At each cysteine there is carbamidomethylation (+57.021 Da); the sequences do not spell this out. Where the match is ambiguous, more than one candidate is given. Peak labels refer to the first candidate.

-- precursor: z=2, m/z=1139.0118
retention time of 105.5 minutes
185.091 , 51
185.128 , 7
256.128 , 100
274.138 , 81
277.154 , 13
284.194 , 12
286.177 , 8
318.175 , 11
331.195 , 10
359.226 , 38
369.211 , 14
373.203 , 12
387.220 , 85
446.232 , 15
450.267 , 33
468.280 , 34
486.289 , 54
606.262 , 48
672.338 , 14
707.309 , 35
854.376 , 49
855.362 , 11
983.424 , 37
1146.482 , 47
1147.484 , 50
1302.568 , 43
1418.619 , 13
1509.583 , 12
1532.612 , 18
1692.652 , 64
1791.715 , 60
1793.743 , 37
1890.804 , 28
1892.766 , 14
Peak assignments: no ion series assigned
Likeliest peptide: unidentified
Precursor neutral mass: 2276.009 Da

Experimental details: Proteolytic enzyme: trypsin. For these measurements the instrument was Q Exactive.